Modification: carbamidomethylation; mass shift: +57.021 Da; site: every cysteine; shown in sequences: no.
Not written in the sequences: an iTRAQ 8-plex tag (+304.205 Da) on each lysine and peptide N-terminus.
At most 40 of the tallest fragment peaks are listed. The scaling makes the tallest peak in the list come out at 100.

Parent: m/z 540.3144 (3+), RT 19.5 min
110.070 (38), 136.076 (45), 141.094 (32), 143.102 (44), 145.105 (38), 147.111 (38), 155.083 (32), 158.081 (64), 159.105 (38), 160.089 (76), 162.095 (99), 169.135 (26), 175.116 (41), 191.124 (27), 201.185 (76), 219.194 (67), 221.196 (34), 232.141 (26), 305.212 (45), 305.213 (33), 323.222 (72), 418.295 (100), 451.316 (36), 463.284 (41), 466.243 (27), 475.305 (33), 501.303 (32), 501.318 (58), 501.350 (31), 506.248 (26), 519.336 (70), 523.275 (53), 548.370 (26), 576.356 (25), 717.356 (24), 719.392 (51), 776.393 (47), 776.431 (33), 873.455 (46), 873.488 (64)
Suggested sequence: ITVQPGPVGPHGR
Probability: 99%
Modifications: only the fixed ones; Monoisotopic mass: 1617.9258 Da; Bond coverage: 9 of 12; Protein match: Collagen IV NC1 domain-containing protein (COL4A2, A0ABI7WGK8); Position in protein: 1397-1409; Protein's organism: Felis catus; Precursor neutral mass: 1617.921 Da
Assignments: 110.07: imm. H, 175.12: y1+, 232.14: y2+, 305.21: cleaved tag, 418.30: b1+, 466.24: y4+, 506.25: y5-NH3+, 519.34: b2+, 523.28: y5+, 719.39: y7+, 776.43: y8+, 873.46: y9+

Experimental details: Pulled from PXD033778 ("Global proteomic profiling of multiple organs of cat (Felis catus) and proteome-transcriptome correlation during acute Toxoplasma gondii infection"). Sample from Felis catus. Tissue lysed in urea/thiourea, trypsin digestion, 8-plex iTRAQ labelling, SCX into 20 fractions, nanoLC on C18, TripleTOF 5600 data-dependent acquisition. Sample conditions: time: 7 days post-infection. The enzyme used for digestion was trypsin. The measurements were made on TripleTOF 5600.